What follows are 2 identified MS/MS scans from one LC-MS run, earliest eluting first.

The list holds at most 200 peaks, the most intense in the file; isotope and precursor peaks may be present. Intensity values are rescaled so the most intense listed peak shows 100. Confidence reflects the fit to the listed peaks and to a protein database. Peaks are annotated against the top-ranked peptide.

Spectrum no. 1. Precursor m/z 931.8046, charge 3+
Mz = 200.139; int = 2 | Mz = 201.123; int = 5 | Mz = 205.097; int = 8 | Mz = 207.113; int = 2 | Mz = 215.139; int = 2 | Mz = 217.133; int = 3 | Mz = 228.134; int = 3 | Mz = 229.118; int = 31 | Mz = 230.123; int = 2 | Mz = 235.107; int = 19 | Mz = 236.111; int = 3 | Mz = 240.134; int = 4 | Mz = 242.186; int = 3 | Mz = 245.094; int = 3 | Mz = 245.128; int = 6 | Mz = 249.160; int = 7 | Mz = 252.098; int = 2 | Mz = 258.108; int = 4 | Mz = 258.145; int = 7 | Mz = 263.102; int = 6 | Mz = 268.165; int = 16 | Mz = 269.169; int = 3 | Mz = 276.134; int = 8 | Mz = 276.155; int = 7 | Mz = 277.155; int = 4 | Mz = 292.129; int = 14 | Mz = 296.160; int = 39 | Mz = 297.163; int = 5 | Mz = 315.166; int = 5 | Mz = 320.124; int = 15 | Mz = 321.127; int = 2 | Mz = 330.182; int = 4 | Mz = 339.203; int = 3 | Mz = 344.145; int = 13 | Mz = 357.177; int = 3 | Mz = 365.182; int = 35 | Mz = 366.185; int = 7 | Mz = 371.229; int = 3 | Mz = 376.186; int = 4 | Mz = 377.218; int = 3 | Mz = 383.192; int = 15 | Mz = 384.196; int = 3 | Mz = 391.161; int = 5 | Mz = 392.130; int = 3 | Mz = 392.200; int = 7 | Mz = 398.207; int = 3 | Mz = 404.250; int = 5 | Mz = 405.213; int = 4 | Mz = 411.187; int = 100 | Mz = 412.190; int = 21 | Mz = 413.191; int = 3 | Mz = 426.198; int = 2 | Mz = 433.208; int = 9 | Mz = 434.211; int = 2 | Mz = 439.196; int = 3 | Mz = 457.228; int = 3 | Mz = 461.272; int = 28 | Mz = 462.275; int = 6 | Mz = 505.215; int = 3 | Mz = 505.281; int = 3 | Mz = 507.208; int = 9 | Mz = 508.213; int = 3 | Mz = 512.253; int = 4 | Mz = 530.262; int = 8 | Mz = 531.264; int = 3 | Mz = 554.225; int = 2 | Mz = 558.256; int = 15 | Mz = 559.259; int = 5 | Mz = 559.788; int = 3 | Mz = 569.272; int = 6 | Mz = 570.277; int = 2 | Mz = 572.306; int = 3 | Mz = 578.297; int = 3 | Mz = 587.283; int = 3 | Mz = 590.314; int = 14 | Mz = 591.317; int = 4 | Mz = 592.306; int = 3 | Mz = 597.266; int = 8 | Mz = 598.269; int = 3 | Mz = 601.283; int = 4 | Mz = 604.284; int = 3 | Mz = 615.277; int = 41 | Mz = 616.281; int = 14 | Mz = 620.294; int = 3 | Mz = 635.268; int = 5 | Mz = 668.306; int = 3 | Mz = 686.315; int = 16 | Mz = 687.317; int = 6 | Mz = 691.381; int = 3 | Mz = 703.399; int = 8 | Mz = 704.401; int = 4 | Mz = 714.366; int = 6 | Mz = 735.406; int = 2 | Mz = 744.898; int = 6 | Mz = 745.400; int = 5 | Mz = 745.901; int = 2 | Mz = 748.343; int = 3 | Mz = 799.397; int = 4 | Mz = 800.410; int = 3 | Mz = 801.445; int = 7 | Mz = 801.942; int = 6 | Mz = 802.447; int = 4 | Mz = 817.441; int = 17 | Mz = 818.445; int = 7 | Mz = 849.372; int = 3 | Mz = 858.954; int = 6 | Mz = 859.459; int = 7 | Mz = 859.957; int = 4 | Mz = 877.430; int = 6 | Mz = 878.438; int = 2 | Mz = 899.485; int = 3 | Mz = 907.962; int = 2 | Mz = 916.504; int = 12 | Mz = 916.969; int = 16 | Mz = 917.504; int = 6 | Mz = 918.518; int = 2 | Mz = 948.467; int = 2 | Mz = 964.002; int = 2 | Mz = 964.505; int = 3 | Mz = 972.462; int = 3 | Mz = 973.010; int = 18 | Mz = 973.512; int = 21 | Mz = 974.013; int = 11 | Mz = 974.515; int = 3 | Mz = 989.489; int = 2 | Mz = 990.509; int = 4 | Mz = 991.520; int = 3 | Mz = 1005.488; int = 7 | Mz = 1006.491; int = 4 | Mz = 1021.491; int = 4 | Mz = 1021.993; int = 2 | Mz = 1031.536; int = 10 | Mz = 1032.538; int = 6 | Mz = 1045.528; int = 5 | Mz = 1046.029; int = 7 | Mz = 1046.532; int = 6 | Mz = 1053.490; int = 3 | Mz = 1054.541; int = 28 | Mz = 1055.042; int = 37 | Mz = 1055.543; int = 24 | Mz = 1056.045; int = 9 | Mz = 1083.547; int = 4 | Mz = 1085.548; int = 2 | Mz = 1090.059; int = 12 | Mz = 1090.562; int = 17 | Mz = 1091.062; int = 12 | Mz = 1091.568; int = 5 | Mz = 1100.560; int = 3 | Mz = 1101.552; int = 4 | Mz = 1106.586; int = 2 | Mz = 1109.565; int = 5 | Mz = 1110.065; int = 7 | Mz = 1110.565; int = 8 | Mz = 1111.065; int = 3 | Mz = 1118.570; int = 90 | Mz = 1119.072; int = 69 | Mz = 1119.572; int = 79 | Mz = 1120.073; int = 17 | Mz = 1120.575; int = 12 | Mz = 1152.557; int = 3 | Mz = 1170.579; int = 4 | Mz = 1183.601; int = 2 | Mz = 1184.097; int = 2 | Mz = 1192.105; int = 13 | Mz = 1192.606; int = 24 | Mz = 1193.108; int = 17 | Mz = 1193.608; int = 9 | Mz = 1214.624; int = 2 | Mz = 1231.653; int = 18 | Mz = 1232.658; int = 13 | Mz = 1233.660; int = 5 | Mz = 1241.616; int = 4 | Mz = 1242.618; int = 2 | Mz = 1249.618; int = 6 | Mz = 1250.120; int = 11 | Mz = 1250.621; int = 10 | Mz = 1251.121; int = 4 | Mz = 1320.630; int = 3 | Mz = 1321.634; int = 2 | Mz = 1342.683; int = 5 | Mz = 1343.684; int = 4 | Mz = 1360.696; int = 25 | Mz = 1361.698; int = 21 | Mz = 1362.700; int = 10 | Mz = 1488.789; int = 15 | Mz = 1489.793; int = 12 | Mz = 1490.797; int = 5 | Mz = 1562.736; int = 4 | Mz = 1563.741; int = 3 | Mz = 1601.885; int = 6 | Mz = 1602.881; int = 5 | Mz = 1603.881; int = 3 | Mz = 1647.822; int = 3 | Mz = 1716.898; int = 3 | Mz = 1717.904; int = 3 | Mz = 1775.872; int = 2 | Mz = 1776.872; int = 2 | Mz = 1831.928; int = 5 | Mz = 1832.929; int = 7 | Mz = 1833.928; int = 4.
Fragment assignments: NL-CO internal (200.139); IS internal (201.123); FG internal (205.097); AY-CO internal (207.113); NL internal (228.134); LD internal (229.118); LD internal isotope (230.123); AY internal (235.107); AY internal isotope (236.111); LK internal (242.186); YI-CO internal (249.160); y2-H2O+ (258.145); DF internal (263.102); a3+ (268.165); a3+ isotope (269.169); FGA internal (276.134); y2+ (276.155); YI internal (277.155); GAY internal (292.129); b3+ (296.160); b3+ isotope (297.163); EGK internal (315.166); DFG internal (320.124); DFG internal isotope (321.127); IDD internal (344.145); NLE internal (357.177); LKE internal (371.229); LDF internal (376.186); a4+ (383.192); a4+ isotope (384.196); DFGA internal (391.161); y3+ (404.250); GAYI internal (405.213); b4+ (411.187); b4+ isotope (412.190); b4+ 2nd isotope (413.191); LDFG internal (433.208); LDFG internal isotope (434.211); FGAY internal (439.196); IDDL internal (457.228); y4+ (461.272); y4+ isotope (462.275); YIDD internal (507.208); YIDD internal isotope (508.213); a5+ (530.262); a5+ isotope (531.264); b5+ (558.256); b5+ isotope (559.259); y10++ (559.788); y5-H2O+ (572.306); a6+ (587.283); y5+ (590.314); y5+ isotope (591.317); b6-H2O+ (597.266); b6-H2O+ isotope (598.269); b6+ (615.277); b6+ isotope (616.281); b7-H2O+ (668.306); b7+ (686.315); b7+ isotope (687.317); y6+ (703.399); y6+ isotope (704.401); y13++ (744.898); y13++ isotope (745.400); y13++ 2nd isotope (745.901); y14++ (801.445); y14++ isotope (801.942); y14++ 2nd isotope (802.447); y7+ (817.441); y7+ isotope (818.445); b8+ (849.372); y15++ (858.954); y15++ isotope (859.459); y15++ 2nd isotope (859.957); y8-NH3+ (899.485); y16-NH3++ (907.962); y8+ (916.504); y8+ isotope (917.504); y17-H2O++ (964.002); y17-H2O++ isotope (964.505); y17++ (973.010); y17++ isotope (973.512); y17++ 2nd isotope (974.013); y17++ 3rd isotope (974.515); y9+ (1031.536); y9+ isotope (1032.538); y18-H2O++ (1045.528); y18-H2O++ isotope (1046.029); y18-H2O++ 2nd isotope (1046.532); y18++ (1054.541); y18++ isotope (1055.042); y18++ 2nd isotope (1055.543); y18++ 3rd isotope (1056.045); y19++ (1090.059); y19++ isotope (1090.562); y19++ 2nd isotope (1091.062); y19++ 3rd isotope (1091.568); y10-H2O+ (1100.560); y10-NH3+ (1101.552); y20-H2O++ (1109.565); y20-NH3++ (1110.065); y20-NH3++ isotope (1110.565); y20-NH3++ 2nd isotope (1111.065); y10+ (1118.570); y10+ isotope (1119.572); y10+ 2nd isotope (1120.575); y21-NH3++ (1183.601); y21-NH3++ isotope (1184.097); y21++ (1192.105); y21++ isotope (1192.606); y21++ 2nd isotope (1193.108); y21++ 3rd isotope (1193.608); y11-NH3+ (1214.624); y11+ (1231.653); y11+ isotope (1232.658); y11+ 2nd isotope (1233.660); y22++ (1249.618); y22++ isotope (1250.120); y22++ 2nd isotope (1250.621); y22++ 3rd isotope (1251.121); y12-H2O+ (1342.683); y12-H2O+ isotope (1343.684); y12+ (1360.696); y12+ isotope (1361.698); y12+ 2nd isotope (1362.700); y13+ (1488.789); y13+ isotope (1489.793); y13+ 2nd isotope (1490.797); b14+ (1562.736); b14+ isotope (1563.741); y14+ (1601.885); y14+ isotope (1602.881); y14+ 2nd isotope (1603.881); y15+ (1716.898); y15+ isotope (1717.904); y16+ (1831.928); y16+ isotope (1832.929); y16+ 2nd isotope (1833.928)
Best match: [Gln->pyro-Glu]-QALDFGAYIDDLKEISDVNLEGKEK
Certainty: 0.99
Intensity explained: 81%; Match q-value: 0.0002; Measured neutral mass: 2792.392 Da

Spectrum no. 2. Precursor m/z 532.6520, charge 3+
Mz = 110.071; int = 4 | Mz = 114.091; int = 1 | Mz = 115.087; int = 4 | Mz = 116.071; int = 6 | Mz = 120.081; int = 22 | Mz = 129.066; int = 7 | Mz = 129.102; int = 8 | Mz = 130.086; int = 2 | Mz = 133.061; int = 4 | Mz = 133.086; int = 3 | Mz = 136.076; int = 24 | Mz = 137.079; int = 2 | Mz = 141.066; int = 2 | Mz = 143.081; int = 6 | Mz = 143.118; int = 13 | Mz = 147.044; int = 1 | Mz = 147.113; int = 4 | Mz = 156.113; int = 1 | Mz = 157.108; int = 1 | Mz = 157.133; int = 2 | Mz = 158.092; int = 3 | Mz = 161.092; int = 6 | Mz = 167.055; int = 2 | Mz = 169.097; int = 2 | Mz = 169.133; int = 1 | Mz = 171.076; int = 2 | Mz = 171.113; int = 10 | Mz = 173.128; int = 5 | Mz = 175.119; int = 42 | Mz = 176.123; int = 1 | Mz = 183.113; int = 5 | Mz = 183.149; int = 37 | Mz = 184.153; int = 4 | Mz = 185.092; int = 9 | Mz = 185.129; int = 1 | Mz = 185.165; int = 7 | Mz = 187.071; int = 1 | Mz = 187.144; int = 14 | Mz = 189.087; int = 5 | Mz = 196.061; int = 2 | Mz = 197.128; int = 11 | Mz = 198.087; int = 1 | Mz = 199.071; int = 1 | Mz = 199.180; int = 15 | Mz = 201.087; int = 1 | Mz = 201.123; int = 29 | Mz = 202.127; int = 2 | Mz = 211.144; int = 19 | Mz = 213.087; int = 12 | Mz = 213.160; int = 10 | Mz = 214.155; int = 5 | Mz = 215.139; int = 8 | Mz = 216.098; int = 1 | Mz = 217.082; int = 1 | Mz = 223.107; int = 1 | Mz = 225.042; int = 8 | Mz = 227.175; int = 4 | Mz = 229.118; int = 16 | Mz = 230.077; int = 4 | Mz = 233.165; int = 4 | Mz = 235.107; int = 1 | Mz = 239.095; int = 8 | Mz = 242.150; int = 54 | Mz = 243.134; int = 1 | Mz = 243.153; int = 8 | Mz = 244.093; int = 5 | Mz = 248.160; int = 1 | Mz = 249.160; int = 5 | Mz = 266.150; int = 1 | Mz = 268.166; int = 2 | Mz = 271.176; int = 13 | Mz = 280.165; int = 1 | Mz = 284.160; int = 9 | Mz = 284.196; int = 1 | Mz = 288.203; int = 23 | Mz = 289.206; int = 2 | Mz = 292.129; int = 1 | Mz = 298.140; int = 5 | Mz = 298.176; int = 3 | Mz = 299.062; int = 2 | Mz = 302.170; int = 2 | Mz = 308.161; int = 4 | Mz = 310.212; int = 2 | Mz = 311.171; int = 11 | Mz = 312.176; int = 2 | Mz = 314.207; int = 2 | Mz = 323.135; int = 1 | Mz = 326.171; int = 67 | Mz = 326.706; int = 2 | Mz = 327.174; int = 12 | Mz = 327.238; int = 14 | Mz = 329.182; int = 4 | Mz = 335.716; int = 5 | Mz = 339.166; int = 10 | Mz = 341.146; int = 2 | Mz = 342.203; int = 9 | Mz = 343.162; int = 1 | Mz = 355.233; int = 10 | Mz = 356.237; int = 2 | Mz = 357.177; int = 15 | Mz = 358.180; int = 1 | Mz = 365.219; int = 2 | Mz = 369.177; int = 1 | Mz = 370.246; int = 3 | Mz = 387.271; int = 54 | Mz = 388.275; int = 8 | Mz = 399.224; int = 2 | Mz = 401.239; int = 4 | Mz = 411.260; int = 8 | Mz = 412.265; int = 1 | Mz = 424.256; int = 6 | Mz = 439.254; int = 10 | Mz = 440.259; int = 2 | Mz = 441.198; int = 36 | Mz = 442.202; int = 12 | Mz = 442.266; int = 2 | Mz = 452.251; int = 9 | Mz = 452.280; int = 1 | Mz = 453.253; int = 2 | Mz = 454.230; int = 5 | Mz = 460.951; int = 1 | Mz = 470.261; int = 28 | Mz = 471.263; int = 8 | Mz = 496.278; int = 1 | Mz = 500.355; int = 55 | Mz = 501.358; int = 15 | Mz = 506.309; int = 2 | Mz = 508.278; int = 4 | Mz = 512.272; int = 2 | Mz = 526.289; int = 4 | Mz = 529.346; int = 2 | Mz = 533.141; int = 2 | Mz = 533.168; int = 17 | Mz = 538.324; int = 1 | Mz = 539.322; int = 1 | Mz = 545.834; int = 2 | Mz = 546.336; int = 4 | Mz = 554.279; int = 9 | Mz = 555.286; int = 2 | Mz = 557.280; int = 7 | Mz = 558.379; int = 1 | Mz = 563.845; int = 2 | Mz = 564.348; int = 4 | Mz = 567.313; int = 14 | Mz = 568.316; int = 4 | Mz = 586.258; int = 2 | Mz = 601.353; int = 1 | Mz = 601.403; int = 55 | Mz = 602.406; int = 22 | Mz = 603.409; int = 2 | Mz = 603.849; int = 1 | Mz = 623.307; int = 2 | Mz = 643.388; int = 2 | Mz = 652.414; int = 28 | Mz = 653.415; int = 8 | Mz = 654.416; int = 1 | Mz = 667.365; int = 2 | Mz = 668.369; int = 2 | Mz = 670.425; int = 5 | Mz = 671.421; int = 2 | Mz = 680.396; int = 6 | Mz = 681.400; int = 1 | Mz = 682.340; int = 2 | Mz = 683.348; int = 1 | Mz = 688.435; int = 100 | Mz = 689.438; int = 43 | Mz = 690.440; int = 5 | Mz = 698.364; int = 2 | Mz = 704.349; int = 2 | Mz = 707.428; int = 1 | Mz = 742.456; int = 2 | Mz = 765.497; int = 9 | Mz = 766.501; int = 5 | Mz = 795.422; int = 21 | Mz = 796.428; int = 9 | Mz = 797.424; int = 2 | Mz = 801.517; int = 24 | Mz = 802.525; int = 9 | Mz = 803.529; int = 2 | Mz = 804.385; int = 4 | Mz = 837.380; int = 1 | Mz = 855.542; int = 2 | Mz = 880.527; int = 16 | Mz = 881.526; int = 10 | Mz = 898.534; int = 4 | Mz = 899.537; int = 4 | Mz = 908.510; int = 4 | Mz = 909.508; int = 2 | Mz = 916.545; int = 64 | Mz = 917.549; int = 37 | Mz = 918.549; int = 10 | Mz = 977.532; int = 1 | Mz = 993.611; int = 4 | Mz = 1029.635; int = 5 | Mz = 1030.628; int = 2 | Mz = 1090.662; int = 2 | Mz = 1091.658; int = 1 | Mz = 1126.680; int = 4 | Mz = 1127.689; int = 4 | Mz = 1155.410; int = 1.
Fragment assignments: b2+ (129.066); y1-H2O+ (157.108); y1-NH3+ (158.092); y1+ (175.119); y1+ isotope (176.123); a3+ (214.155); b3+ (242.150); b3+ isotope (243.153); y2-NH3+ (271.176); PIS-H2O internal (280.165); GLI internal (284.196); y2+ (288.203); y2+ isotope (289.206); PIS internal (298.176); ISI internal (314.207); IDP internal (326.171); IDP internal isotope (327.174); a4+ (327.238); LID internal (342.203); b4+ (355.233); b4+ isotope (356.237); y3-NH3+ (370.246); y3+ (387.271); y3+ isotope (388.275); GLID internal (399.224); ISIS internal (401.239); PISI internal (411.260); PISI internal isotope (412.265); LIDP internal (439.254); LIDP internal isotope (440.259); a5+ (442.266); b5-H2O+ (452.251); b5-H2O+ isotope (453.253); b5+ (470.261); b5+ isotope (471.263); y4+ (500.355); y4+ isotope (501.358); y9-H2O++ (506.309); a6+ (539.322); y10++ (563.845); b6+ (567.313); b6+ isotope (568.316); b7+ (680.396); b7+ isotope (681.400); y8-H2O+ (898.534); y8-H2O+ isotope (899.537); y8+ (916.545); y8+ isotope (917.549); y8+ 2nd isotope (918.549); y9+ (1029.635); y10+ (1126.680); y10+ isotope (1127.689)
Best match: AGLIDPISISELVLR
Certainty: 0.99
Intensity explained: 39%; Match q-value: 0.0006; Measured neutral mass: 1594.934 Da

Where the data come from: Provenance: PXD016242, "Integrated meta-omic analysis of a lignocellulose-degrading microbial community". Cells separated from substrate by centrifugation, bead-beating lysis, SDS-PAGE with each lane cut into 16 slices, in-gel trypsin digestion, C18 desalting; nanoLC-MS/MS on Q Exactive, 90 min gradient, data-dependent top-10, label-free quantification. Recorded for this sample: organism: SEM1b microbial consortium (Ruminiclostridium thermocellum, Coprothermobacter proteolyticus, Methanothermobacter thermautotrophicus and others); material: cells from culture; medium: spruce cellulose medium; time: 23 h. Proteolysis was carried out with trypsin. These are HCD spectra acquired on Q Exactive.